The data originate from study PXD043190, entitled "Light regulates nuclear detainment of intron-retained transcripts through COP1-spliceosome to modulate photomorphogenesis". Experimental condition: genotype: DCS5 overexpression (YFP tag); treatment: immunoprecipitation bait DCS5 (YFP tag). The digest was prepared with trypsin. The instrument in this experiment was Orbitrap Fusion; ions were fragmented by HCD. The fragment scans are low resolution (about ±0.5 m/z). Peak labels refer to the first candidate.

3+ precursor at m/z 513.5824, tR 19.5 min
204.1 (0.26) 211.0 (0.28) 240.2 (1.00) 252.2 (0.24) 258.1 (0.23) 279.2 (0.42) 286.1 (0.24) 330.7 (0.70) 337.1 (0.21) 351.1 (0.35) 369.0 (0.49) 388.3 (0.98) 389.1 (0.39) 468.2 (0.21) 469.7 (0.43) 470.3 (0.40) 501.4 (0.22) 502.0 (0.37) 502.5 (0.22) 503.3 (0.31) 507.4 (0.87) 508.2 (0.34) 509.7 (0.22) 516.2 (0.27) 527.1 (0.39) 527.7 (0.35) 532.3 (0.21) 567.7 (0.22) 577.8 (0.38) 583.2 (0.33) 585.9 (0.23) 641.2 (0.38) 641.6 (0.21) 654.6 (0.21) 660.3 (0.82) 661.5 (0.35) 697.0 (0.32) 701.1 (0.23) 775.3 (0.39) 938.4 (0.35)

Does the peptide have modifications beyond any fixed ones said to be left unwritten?
No, none.

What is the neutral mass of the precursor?
1537.725 Da [(m/z − 1.00728) × 3].

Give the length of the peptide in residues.
14 residues in total.

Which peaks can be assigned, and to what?
y2 at 204.1 | y5 at 516.2 | y7 at 660.3 | y7++ at 330.7 | y8 at 775.3 | y9 at 938.4 | y9++ at 469.7 | y10++ at 527.1 | y12++ at 641.2 | b2 at 258.1 | b13++ at 697.0 | b4-H2O at 468.2 | y4 or y8++ at 388.3 | y7 isotope at 661.5

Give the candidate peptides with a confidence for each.
#1 EKEVDYDGSKPSGK [very strong]

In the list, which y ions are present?
y2, y5, y7, y8, y9, y10 and y12.